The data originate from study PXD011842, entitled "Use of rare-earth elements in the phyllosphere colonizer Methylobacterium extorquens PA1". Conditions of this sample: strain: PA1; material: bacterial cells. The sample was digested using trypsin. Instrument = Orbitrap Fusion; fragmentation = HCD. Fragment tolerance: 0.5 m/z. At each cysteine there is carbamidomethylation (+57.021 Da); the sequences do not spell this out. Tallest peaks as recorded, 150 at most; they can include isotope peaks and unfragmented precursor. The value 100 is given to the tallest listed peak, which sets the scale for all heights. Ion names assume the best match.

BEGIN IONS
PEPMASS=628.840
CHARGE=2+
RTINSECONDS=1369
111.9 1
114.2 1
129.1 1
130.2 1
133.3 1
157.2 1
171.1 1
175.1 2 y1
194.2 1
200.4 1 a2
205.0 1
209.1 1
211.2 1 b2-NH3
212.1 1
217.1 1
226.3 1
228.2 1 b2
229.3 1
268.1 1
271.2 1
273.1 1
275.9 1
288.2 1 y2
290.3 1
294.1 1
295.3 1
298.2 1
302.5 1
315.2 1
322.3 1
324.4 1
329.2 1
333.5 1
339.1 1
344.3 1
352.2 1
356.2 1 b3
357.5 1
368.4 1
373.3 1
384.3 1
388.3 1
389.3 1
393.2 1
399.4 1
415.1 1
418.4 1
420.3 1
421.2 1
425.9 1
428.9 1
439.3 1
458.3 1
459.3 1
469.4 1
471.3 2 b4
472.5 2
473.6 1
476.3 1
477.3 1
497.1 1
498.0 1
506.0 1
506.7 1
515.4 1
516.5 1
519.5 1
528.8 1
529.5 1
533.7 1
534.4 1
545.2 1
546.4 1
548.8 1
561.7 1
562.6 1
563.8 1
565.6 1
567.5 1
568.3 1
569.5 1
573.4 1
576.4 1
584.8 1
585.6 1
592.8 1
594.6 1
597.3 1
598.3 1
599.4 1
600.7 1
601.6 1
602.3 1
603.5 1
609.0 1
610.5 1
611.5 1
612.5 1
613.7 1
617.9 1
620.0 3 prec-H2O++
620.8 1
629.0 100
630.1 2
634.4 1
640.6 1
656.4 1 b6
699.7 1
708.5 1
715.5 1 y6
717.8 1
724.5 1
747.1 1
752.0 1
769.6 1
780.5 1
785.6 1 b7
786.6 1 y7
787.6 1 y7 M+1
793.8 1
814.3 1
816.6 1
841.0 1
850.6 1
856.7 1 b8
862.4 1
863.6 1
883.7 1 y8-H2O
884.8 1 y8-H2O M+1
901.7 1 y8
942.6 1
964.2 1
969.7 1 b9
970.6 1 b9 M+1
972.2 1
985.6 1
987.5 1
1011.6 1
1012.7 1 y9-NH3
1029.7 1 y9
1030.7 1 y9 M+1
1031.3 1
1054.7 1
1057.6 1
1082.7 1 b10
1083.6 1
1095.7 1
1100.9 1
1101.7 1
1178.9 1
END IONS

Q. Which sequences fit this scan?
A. ARQDANEALLR
Est. probability: 0.99

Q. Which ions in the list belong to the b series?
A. b2, b3, b4, b6, b7, b8, b9 and b10.